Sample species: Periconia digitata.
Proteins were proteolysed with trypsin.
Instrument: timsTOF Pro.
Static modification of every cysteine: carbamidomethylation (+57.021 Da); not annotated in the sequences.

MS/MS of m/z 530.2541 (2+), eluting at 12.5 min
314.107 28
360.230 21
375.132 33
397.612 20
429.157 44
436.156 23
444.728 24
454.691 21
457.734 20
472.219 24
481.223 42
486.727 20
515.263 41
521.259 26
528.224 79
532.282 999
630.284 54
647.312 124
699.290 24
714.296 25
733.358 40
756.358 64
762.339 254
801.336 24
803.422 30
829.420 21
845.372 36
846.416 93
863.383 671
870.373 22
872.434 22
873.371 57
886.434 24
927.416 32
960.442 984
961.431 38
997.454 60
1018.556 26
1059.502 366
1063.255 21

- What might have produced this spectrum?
  VPTDDPPYR
How sure: confident

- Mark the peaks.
  429.16 -> internal PTDD, 472.22 -> y8-NH3 2+, 515.26 -> y4-NH3, 521.26 -> p-H2O 2+, 528.22 -> b5, 532.28 -> y4, 630.28 -> y5-NH3, 647.31 -> y5, 762.34 -> y6, 845.37 -> y7-H2O, 863.38 -> y7, 960.44 -> y8, 1059.50 -> p

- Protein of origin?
  Arginase (PDIGIT_LOCUS7705, A0A9W4XVK1), residues 71 to 79.

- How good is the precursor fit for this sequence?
  Taking 530.2589 as the calculated m/z, the error equals -9.1 ppm.

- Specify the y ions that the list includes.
  y4, y5, y6, y7 and y8.